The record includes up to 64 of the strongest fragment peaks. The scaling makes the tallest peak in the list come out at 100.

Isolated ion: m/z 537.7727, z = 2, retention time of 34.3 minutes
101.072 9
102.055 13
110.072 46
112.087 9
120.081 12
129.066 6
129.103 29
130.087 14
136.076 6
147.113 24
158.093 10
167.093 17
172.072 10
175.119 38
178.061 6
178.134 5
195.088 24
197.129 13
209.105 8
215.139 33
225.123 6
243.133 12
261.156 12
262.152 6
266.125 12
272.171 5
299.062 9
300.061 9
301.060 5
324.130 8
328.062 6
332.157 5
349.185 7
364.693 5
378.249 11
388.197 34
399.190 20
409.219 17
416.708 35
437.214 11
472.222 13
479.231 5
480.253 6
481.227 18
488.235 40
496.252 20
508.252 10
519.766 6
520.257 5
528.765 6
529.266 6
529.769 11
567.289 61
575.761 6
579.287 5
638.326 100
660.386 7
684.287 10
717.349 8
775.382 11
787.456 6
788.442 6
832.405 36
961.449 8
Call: LEGHAAFSSR
Confidence: 99%
Alternative assignments: none
Mods: none
Chemical formula: C46H71N15O15
Theoretical neutral mass: 1073.5254 Da
Precursor error: +5.1 ppm
Matched intensity: 68%
Cleavages seen: 9 of 9
Source protein: Inositol 1,4,5-trisphosphate receptor-interacting protein-like 2 (ITPRIPL2, Q3MIP1)
Protein positions: 81-90
Protein's organism: Homo sapiens
Observed mass: 1073.531 Da
Residues the ladder does not order: none
Labelled peaks: 638.326 is y6; 567.289 is y5; 110.072 is Imm-H; 175.119 is y1; 832.405 is y8; 416.708 is y8++; 388.197 is y7++; 215.139 is a2; 195.088 is GH internal; 496.252 is y4; 481.227 is y9++; 167.093 is GH-CO internal; 409.219 is a4; 472.222 is y9-H2O++; 102.055 is Imm-E; 120.081 is Imm-F; 266.125 is GHA internal; 243.133 is b2; 437.214 is b4; 775.382 is y7; 158.093 is y1-NH3; 508.252 is b5; 112.087 is Imm-R-NH3; 961.449 is y9; 209.105 is HA internal; 324.130 is EGH internal; 349.185 is y3; 480.253 is a5; 225.123 is b2-H2O; 529.266 is prec-H2O++ isotope; 528.765 is prec-H2O++; 262.152 is y2; 579.287 is b6; 332.157 is y3-NH3

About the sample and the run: Sample from Homo sapiens. Sample conditions: material: cell line; strain: OVISE. Proteins were proteolysed with trypsin. The experiment used HCD for fragmentation.